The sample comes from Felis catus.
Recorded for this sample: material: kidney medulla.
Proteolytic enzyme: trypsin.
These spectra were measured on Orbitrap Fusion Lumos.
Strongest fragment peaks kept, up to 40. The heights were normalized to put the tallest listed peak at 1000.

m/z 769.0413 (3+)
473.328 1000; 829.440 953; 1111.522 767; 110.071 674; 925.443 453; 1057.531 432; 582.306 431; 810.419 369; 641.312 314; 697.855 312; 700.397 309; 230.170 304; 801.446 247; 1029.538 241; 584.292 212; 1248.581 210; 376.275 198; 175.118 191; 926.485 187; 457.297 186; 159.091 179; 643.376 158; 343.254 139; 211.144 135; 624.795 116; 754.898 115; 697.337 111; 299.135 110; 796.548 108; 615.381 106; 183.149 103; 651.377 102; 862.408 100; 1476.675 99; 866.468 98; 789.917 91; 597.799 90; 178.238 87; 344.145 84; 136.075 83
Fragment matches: 110.071 (immonium H), 136.075 (immonium Y), 159.091 (immonium W), 175.118 (y1), 230.170 (cleaved tag), 343.254 (b1), 344.145 (internal DLD), 457.297 (b2), 582.306 (y4), 597.799 (b8²⁺), 615.381 (a3), 624.795 (y9²⁺), 643.376 (b3), 697.337 (y5), 700.397 (b4), 801.446 (a5), 810.419 (y6), 829.440 (b5), 862.408 (b12²⁺), 925.443 (y7), 926.485 (b6), 1029.538 (a7), 1057.531 (b7), 1111.522 (y8), 1248.581 (y9), 1476.675 (y11)
Putative IDs:
1. (tmt)-LNWGEPMHWDLDMYIR [0.99]
Mods: a TMT 6/10/11-plex tag on the N-terminus
Elemental formula: C103[13C]4H154N25[15N]O27S2
Calculated monoisotopic mass: 2304.1023 Da
Precursor error: -0.1 ppm
Bond coverage: 13 of 15
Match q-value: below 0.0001
Neutral mass: 2304.102 Da
Stretches of unproven order: M13-I15